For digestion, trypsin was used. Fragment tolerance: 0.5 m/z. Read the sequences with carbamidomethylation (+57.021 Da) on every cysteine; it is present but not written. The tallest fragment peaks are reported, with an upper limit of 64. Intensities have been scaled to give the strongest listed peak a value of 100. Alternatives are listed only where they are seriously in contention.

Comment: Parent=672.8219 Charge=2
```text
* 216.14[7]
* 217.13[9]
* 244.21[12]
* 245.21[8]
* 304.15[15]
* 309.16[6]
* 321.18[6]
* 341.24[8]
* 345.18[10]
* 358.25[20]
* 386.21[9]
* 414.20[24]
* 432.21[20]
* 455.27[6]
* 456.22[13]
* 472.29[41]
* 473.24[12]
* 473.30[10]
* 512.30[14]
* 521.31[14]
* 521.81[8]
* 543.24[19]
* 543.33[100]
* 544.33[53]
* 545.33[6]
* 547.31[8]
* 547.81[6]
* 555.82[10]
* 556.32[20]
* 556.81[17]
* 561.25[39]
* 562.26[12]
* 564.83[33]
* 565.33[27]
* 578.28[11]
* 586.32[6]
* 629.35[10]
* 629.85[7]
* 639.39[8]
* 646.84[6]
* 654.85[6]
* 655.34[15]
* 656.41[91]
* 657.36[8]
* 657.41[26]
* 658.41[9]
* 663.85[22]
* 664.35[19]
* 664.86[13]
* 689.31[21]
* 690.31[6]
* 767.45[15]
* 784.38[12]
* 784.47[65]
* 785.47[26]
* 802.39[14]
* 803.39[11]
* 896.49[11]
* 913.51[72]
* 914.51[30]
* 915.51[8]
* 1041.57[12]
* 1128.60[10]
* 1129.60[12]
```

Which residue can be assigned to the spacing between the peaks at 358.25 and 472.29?
The gap equals 114.04 and corresponds to asparagine (N), which has a residue mass of 114.04.

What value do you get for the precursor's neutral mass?
That works out to 1343.629 Da: (m/z − 1.00728) × 2.

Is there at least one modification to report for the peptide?
Modifications to report: none.

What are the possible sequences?
SESQEQLANNPK (99%)

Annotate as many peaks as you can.
b2+ at 217.13 | y2+ at 244.21 | b3+ at 304.15 | y3-NH3+ at 341.24 | y3+ at 358.25 | b4-H2O+ at 414.20 | b4+ at 432.21 | y4-NH3+ at 455.27 | y4+ at 472.29 | y4+ isotope at 473.24 | y9++ at 521.31 | y5+ at 543.33 | b5+ at 561.25 | b5+ isotope at 562.26 | y10++ at 564.83 | y11++ at 629.35 | y6-NH3+ at 639.39 | y6+ at 656.41 | y6+ isotope at 657.36 | precursor-H2O++ at 663.85 | b6+ at 689.31 | b6+ isotope at 690.31 | y7-NH3+ at 767.45 | y7+ at 784.47 | y7+ isotope at 785.47 | b7+ at 802.39 | y8-NH3+ at 896.49 | y8+ at 913.51 | y8+ isotope at 914.51 | y9+ at 1041.57 | y10+ at 1128.60